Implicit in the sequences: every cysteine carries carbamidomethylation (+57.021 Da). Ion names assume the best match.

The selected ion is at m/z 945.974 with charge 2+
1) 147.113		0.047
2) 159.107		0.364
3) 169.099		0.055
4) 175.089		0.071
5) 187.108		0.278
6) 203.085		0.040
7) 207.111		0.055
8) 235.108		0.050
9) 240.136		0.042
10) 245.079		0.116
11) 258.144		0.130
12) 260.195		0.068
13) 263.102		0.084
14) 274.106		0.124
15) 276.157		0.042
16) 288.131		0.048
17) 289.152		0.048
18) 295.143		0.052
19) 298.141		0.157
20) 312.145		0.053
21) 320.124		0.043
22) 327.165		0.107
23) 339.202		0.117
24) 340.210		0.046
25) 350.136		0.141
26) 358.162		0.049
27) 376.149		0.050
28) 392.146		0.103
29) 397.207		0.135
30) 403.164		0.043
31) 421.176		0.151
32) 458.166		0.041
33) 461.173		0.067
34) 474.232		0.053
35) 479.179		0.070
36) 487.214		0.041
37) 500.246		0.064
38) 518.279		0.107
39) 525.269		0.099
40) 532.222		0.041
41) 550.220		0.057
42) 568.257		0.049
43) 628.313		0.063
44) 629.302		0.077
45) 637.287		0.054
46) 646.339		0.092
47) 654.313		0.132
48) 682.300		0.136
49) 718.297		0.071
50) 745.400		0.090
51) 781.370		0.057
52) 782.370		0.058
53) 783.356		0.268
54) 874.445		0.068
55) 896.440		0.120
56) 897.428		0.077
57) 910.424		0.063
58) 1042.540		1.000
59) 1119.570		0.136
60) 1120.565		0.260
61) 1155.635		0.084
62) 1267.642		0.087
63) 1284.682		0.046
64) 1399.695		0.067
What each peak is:
147.113	y1
260.195	y2
518.279	y4
646.339	y5
745.400	y6
874.445	y7
1042.540	y9
1155.635	y10
1284.682	y11
1399.695	y12
187.108	b2
258.144	b3
629.302	y5-NH3
1267.642	y11-NH3
169.099	b2-H2O
240.136	b3-H2O
327.165	b4-H2O
474.232	b5-H2O
718.297	b7-H2O
298.141	internal PAE
350.136	internal SFD
358.162	internal DEI
392.146	internal FDE
397.207	internal PAEV
479.179	internal SFDE
525.269	internal PAEVQ
654.313	internal PAEVQE
Candidates, best first:
1. SVASFDEIPAEVQEEIK (confidence 99%)
Modified residues: none; Formula: C83H131N19O31; Share of listed intensity explained: 52%; Protein: Proline--tRNA ligase (proS, Q97SR1); Position in protein: 229-245; Residues whose order the peaks leave open: S1-V2, S4-F5, P9-A10
Likely also present: MATGDFFPLQVNYEEK [z=2] - b2 203.085, y2 276.157, y4 568.257, y5 682.300, y6 781.370, y9 1119.570

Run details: The study's record names Streptococcus pneumoniae TIGR4 and Streptococcus pneumoniae D39. Conditions of this sample: strain: TIGR4; genotype: wild type; material: cell lysate; extract: size-exclusion fractions 4-5, >10 kDa, SDS-PAGE band. The peptides come from proteins digested with trypsin. Analysis was carried out on Q Exactive HF.